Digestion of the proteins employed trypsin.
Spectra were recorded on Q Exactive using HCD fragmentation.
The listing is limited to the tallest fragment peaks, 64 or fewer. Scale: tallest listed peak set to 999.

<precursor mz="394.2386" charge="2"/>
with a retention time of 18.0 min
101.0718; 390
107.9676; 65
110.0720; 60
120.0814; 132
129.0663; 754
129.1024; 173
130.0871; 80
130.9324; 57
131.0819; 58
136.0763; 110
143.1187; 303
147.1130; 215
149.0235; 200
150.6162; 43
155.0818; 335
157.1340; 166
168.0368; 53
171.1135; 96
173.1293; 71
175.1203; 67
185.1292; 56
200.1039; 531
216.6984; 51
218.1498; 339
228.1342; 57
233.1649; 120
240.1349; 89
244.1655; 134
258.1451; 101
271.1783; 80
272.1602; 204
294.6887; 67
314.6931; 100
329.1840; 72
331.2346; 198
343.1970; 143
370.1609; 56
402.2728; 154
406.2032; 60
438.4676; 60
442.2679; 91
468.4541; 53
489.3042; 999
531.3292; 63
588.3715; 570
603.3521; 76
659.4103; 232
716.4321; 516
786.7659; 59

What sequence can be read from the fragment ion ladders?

Precursor m/z 394.2386, charge 2+, neutral mass 786.463 Da.

y ladder, starting at 19.018 for water plus a proton, read from the C-terminus:
y1 147.1130: +128.0952 = K
y2 218.1498: +71.0368 = A
y3 331.2346: +113.0848 = L/I
y4 402.2728: +71.0382 = A
y5 489.3042: +87.0314 = S
y6 588.3715: +99.0673 = V
y7 659.4103: +71.0388 = A
y8 716.4321: +57.0218 = G
From the final y ion to the whole peptide (MH+): 71.04 = A

Take a proton (1.007) as the start and read the b series from the N-terminus:
b? 129.0663: +128.0590 = a mass that would fit Q, or A + G
b? 200.1039: +71.0376 = A

Result: AGAVSALAK, 786.460 Da (calculated). The masses do not tell L from I, so that choice is not read from the ladders.

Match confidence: 0.99
Fragment ions:
147.1130 y(1)
218.1498 y(2)
331.2346 y(3)
402.2728 y(4)
489.3042 y(5)
588.3715 y(6)
294.6887 y(6)^2+
659.4103 y(7)
716.4321 y(8)
129.0663 b(2)
200.1039 b(3)
129.1024 y(1)-18
130.0871 y(1)-17
101.0718 a(2)
143.1187 internal-AV-28
157.1340 internal-AL-28
171.1135 internal-AV
185.1292 internal-AL
228.1342 internal-GAV
240.1349 internal-AVS-18
258.1451 internal-AVS
272.1602 internal-SAL
329.1840 internal-AVSA
343.1970 internal-SALA